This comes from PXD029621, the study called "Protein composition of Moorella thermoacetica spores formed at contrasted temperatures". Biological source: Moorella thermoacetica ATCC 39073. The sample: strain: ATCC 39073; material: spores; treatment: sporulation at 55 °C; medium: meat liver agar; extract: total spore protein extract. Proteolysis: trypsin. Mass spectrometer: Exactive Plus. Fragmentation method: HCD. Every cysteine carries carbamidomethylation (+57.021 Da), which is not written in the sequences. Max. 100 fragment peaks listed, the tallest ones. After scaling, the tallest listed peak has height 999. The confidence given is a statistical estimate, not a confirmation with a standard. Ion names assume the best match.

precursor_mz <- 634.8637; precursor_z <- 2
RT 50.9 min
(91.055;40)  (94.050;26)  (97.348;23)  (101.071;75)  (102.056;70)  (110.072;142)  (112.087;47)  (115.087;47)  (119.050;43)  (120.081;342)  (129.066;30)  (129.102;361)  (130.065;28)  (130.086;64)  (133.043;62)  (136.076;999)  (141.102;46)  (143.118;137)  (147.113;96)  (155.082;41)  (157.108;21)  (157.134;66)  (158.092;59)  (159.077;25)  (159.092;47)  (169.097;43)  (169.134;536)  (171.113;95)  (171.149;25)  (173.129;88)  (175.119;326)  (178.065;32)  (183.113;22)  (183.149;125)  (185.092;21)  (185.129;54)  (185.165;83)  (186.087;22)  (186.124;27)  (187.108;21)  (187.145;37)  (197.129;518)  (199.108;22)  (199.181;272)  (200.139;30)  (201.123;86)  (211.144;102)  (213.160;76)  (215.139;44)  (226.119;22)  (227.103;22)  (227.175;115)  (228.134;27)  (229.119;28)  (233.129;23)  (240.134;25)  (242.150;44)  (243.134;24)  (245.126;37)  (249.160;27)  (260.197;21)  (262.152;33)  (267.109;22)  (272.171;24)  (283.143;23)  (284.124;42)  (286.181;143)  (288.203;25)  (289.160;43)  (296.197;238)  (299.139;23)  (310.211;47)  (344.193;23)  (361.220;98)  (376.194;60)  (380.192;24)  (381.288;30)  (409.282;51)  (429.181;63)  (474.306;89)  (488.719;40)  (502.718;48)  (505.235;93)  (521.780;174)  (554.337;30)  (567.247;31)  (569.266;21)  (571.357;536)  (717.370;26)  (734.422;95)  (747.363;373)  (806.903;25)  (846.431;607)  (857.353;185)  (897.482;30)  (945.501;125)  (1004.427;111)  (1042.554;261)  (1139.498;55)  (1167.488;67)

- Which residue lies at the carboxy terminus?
  R, arginine.

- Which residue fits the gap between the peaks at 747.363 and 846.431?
  The gap is 99.068, which matches valine (V), residue mass 99.068.

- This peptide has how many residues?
  Length: 11 residues.

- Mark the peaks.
  175.119 is y1 +R, 289.160 is y2 +N, 376.194 is y3 +S, 505.235 is y4 +E, 747.363 is y6 +IE, 846.431 is y7 +V, 945.501 is y8 +V, 1042.554 is y9 +P, 521.780 is y9++, 227.175 is b2 +LL, 157.108 is y1-H2O, 158.092 is y1-NH3, 199.181 is a2, 296.197 is int. PVV, 310.211 is int. LPV, 409.282 is int. LPVV, 102.056 is imm E, 112.087 is imm R-NH3

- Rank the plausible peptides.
  LLPVVIEESNR - high
Likely interfering peptide: CQERPADFYYPIVSR/3 at m/z 634.31, with 262.152 is y2, 361.220 is y3, 474.306 is y4, 571.357 is y5, 734.422 is y6, 857.353 is b7, 897.482 is y7, 1004.427 is b8, 1167.488 is b9